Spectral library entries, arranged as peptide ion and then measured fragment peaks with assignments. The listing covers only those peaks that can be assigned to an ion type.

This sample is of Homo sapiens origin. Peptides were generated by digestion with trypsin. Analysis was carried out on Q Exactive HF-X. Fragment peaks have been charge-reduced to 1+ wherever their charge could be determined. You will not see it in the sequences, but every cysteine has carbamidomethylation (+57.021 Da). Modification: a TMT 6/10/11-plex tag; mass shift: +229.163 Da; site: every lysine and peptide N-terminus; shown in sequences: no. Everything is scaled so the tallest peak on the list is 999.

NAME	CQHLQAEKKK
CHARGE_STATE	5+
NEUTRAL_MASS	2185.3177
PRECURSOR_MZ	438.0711
|m/e|Relative intensity|Annotation|
|-----|-----|-----|
|627.325|999|a_3|
|1532.019|974|y_7|
|110.072|910|Imm-H|
|1418.937|685|y_6|
|230.171|681|intact tag|
|518.261|661|b_2|
|1290.874|515|y_5|
|328.164|387|b_3++|
|1400.911|319|y_6-H2O|
|655.319|269|b_3|
|490.265|190|a_2|
|390.202|161|b_1|
|376.277|147|y_1|
|319.650|141|b_3-NH3++|
|384.706|73|b_4++|
How sure: 0.99

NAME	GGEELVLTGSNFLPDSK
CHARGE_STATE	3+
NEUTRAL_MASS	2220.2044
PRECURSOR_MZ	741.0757
|m/e|Relative intensity|Annotation|
|-----|-----|-----|
|230.171|999|intact tag|
|675.390|890|y_4|
|814.454|719|b_6|
|715.385|657|b_5|
|463.309|497|y_2|
|120.081|463|Imm-F|
|376.277|359|y_1|
|602.300|340|b_4|
|927.540|226|b_7|
|578.337|134|y_3|
|1028.588|105|b_8|
|788.476|100|y_5|
|687.390|77|a_5|
|102.055|75|Imm-E|
|213.088|75|int. PD|
|215.140|70|int. LT|
|197.129|69|int. LT-H2O|
|185.093|62|int. PD-CO|
|159.077|61|int. TG|
|202.083|56|int. SN|
|473.258|50|b_3|
|574.305|45|a_4|
|262.121|44|int. NF|
|185.165|40|int. LV-CO|
|213.161|40|int. LV|
How sure: 0.99

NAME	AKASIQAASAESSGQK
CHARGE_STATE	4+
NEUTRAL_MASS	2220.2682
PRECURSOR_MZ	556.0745
|m/e|Relative intensity|Annotation|
|-----|-----|-----|
|1057.681|999|b_6|
|1128.718|739|b_7|
|230.171|489|intact tag|
|1199.756|489|b_8|
|376.277|441|y_1|
|1268.777|430|b_9-H2O|
|929.621|342|b_5|
|1286.788|326|b_9|
|816.537|270|b_4|
|561.358|269|y_3|
|1029.685|155|a_6|
|901.626|130|a_5|
|735.423|122|y_5|
|504.337|120|y_2|
|648.390|116|y_4|
|102.055|104|Imm-E|
|1100.723|102|a_7|
|1339.816|101|b_10-H2O|
|487.309|85|y_2-NH3|
|159.077|63|int. AS|
|101.071|60|Imm-Q|
|1258.793|56|a_9|
|1357.825|46|b_10|
|1171.761|42|a_8|
|244.158|41|y_2-NH3++|
|1486.867|37|b_11|
|798.526|37|b_4-H2O|
|201.087|32|int. AE|
|544.330|32|y_3-NH3|
|201.124|31|int. SI|
|864.466|31|y_6|
|141.066|31|int. AS-H2O|
|145.061|31|int. SG|
|729.504|24|b_3|
|186.088|24|int. GQ|
How sure: 0.99

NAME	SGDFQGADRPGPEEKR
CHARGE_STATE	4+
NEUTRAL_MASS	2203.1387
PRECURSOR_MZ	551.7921
|m/e|Relative intensity|Annotation|
|-----|-----|-----|
|2204.152|999|p|
|230.171|799|intact tag|
|489.252|712|b_3|
|1041.593|407|y_7|
|175.120|398|y_1|
|120.081|390|Imm-F|
|532.379|369|y_2|
|1423.755|228|y_11-NH3|
|1197.693|224|y_8|
|317.203|220|b_1|
|636.321|145|b_4|
|101.071|117|Imm-Q|
|1180.669|105|y_8-NH3|
|112.087|95|Imm-R-NH3|
|1440.782|91|y_11|
|1163.570|84|b_9|
|289.208|82|a_1|
|661.422|80|y_3|
|158.093|70|y_1-NH3|
|244.094|68|int. GAD|
|102.055|64|Imm-E|
|1007.466|63|b_8|
|608.327|55|a_4|
|374.225|54|b_2|
|1543.738|54|b_13|
|1515.745|53|a_13|
How sure: 0.99

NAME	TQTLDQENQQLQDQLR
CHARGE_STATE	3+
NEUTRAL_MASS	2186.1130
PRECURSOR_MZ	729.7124
|m/e|Relative intensity|Annotation|
|-----|-----|-----|
|230.171|999|intact tag|
|788.438|750|b_5|
|560.326|726|b_3|
|175.120|609|y_1|
|772.434|477|y_6|
|673.411|467|b_4|
|416.263|438|y_3|
|659.350|419|y_5|
|459.278|375|b_2|
|101.071|272|Imm-Q|
|531.290|259|y_4|
|655.401|249|b_4-H2O|
|542.316|247|b_3-H2O|
|916.497|247|b_6|
|244.094|227|int. DQ|
|900.493|203|y_7|
|1045.541|175|b_7|
|331.219|166|b_1|
|102.055|162|Imm-E|
|883.467|153|y_7-NH3|
|532.332|149|a_3|
|288.204|146|y_2|
|642.323|132|y_5-NH3|
|1011.527|125|y_8-NH3|
|645.416|114|a_4|
|243.110|110|int. NQ|
|1142.595|108|y_9|
|158.093|107|y_1-NH3|
|399.236|103|y_3-NH3|
|1028.555|101|y_8|
How sure: 0.99